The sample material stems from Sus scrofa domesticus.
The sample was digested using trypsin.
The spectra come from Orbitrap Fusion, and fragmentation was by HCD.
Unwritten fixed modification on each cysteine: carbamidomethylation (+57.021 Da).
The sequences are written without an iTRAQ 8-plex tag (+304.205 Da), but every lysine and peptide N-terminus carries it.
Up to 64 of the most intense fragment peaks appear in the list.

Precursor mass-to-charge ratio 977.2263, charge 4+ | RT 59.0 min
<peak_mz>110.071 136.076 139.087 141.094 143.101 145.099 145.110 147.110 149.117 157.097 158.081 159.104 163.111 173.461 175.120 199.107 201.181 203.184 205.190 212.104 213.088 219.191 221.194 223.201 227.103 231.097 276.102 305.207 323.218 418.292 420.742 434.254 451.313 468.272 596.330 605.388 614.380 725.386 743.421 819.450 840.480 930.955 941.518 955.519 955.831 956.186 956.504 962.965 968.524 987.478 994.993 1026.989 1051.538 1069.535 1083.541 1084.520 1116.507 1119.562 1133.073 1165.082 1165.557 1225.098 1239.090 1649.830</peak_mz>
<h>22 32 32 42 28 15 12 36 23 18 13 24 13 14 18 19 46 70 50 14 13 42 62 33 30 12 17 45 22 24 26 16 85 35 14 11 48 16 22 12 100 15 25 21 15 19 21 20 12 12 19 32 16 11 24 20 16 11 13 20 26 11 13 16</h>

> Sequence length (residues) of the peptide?
Residues: 23.

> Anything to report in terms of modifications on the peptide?
Yes, it is modified: oxidation on M8.

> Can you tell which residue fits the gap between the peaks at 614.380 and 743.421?
Observed difference: 129.041. Matching residue: glutamate (E). Residue mass: 129.043.

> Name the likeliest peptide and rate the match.
- YQEDFENM[+15.9949]KDQIYFMQTETPEYK	0.99

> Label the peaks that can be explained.
imm Y at 136.076, y4^2+ at 420.742, y1 at 451.313, b1 at 468.272, b2 at 596.330, y2 at 614.380, b3 at 725.386, y3 at 743.421, y4 at 840.480, y5 at 941.518, b10^2+ at 962.965, b5 at 987.478, b11^2+ at 1026.989, b12^2+ at 1083.541, b6 at 1116.507, b13^2+ at 1165.082

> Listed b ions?
b1, b2, b3, b5, b6, b10, b11, b12 and b13.

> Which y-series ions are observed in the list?
y1, y2, y3, y4 and y5.

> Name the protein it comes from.
Nebulin isoform 3 (A0A481BBQ7), residues 307 to 329 (not unique: other genes encoding it, 20).